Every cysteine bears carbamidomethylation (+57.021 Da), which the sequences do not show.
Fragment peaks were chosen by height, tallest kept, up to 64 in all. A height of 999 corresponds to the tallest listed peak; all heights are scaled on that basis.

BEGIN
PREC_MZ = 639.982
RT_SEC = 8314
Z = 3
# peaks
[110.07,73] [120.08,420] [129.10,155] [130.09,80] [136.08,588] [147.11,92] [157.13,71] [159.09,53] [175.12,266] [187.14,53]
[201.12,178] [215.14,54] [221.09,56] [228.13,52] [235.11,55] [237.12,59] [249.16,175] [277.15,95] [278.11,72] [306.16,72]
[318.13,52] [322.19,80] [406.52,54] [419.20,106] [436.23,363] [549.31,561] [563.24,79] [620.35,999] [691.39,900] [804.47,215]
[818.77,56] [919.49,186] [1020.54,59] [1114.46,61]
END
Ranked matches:
* GDGGYLYATTDLAALNFR 0.99
Calculated monoisotopic mass: 1916.9268 Da; Share of listed intensity explained: 84%; Cleavages seen: 10 of 17; Residues the ladder does not order: G1-L6, Y7-T9
Explained peaks:
* 620.35 = y5
* 691.39 = y6
* 136.08 = imm(Y)
* 549.31 = y4
* 120.08 = imm(F)
* 436.23 = y3
* 175.12 = y1
* 804.47 = y7
* 919.49 = y8
* 249.16 = internal YL-CO
* 419.20 = y3-NH3
* 277.15 = internal YL
* 322.19 = y2
* 563.24 = b6
* 278.11 = internal GGY
* 1114.46 = b11
* 1020.54 = y9
* 221.09 = internal GY
* 235.11 = internal YA
* 318.13 = internal TTD
* 228.13 = internal LN

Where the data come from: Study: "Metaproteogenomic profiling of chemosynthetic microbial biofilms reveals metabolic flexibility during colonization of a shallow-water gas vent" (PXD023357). The sample: organism: microbial mat metagenome (Epsilon- and Gammaproteobacteria); material: filamentous microbial biofilm; setting: shallow-water marine gas vent, about 3 m depth; extract: total protein, Laemmli buffer and urea, in-gel trypsin digest; method: label-free nanoLC-MS/MS, C18, Q Exactive HF, data-dependent acquisition. The enzyme used for digestion was trypsin.